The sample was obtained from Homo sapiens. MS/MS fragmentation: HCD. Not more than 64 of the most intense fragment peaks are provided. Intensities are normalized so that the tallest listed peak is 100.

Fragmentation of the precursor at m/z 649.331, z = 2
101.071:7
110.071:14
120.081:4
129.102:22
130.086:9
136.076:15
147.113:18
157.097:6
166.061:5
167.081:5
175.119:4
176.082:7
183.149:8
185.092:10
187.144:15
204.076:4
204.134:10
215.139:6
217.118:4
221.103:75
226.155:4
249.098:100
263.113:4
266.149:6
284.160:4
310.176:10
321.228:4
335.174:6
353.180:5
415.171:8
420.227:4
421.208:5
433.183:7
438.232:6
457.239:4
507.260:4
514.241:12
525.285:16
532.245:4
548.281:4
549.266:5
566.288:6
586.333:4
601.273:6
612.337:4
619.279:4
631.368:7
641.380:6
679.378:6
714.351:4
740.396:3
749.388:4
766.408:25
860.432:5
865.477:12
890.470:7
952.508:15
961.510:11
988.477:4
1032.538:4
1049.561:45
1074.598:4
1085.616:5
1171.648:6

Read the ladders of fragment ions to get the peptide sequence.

Since the precursor at m/z 649.331 has charge 2+, its neutral mass is 1296.647 Da.

y series read C-terminus first; origin at water plus a proton (19.018):
y1 147.113: +128.095 = K
y2 310.176: +163.063 = Y
y3 438.232: +128.056 = Q
y4 566.288: +128.056 = Q
y5 679.378: +113.090 = L/I
y6 766.408: +87.030 = S
y7 865.477: +99.069 = V
y8 952.508: +87.031 = S
y9 1049.561: +97.053 = P
From the last y ion to the intact peptide (MH+): 248.09 = a gap that fits M(+15.99) + T (order open)

We read the b series from the N-terminus, starting from a proton (1.007):
b2 249.098: +248.091 = a gap that fits M(+15.99) + T (order open)
b4 433.183: +184.085 = a gap that fits P + S (order open)
b ion 619.279: +186.096 = a gap that fits W, or S + V (order open)
b ion 860.432: +241.153 = a gap that fits L/I + Q (order open)
b ion 988.477: +128.045 = Q
Last b ion to MH+ minus water: 291.17 = a gap that fits K + Y (order open)

These singly charged ions give only part of the sequence: <248.091>PSVSLQQYK. L stands for leucine or isoleucine, which have the same mass.

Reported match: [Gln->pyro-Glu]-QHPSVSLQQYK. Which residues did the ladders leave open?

The gap of 248.091 is [Gln->pyro-Glu]-QH, calculated 248.091.
Peptide mass: 1296.646 Da (calculated).

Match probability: 0.99
Peak identities: imm. Q = 101.071, imm. H = 110.071, y1-H2O = 129.102, y1-NH3 = 130.086, imm. Y = 136.076, y1 = 147.113, PS-CO internal = 157.097, PS-H2O internal = 167.081, PS internal = 185.092, a2 = 221.103, b2 = 249.098, PSV-H2O internal = 266.149, PSV internal = 284.160, y2 = 310.176, b4-H2O = 415.171, y3-NH3 = 421.208, b4 = 433.183, y3 = 438.232, SLQQ internal = 457.239, b5-H2O = 514.241, y9 2+ = 525.285, y4-H2O = 548.281, y4-NH3 = 549.266, y4 = 566.288, b6-H2O = 601.273, PSVSLQ internal = 612.337, b6 = 619.279, y5 = 679.378, b7-H2O = 714.351, y6-NH3 = 749.388, y6 = 766.408, b8 = 860.432, y7 = 865.477, y8 = 952.508, b9 = 988.477, y9-NH3 = 1032.538, y9 = 1049.561